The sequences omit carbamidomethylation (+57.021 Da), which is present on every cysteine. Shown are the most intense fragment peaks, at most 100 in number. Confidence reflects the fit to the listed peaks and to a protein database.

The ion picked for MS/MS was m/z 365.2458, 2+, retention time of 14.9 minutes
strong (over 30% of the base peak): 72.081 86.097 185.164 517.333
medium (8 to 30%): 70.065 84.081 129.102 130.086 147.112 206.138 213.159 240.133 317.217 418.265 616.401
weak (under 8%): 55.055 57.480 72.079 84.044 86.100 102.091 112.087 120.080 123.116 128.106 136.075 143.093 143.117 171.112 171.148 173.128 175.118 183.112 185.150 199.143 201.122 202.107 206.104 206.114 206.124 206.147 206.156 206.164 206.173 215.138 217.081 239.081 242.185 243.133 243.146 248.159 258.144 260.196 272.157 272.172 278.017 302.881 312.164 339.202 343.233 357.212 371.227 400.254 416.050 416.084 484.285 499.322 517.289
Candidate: LVVTGLK
Match confidence: 0.99
Modifications: none
Theoretical neutral mass: 728.4796 Da
Error: -3.5 ppm
Intensity explained: 80%
Organism: Mus musculus
Residues the ladder does not order: none
Peak labels:
Imm-V	72.081
Imm-K-NH3	84.081
Imm-L/I	86.097
y1-H2O	129.102
y1-NH3	130.086
int GL-CO	143.117
y1	147.112
int GL	171.112
int VV-CO	171.148
a2	185.164
int VV	199.143
y4-NH3++	201.122
b2	213.159
int VTG-H2O	240.133
y2-H2O	242.185
int VTG	258.144
y2	260.196
int TGL	272.157
y3	317.217
int VVTG	357.212
int VTGL	371.227
y4-H2O	400.254
y4	418.265
y5-H2O	499.322
y5	517.333
y6	616.401

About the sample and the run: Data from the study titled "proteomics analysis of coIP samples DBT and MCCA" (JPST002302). The sample derives from Mus musculus. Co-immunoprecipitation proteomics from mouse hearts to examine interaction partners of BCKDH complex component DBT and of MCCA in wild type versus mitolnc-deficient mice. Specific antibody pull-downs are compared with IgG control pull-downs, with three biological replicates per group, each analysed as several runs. Recorded for this sample: treatment: anti-DBT antibody pull-down. The peptides result from digestion with trypsin. Precursors were fragmented using HCD; instrument: Q Exactive.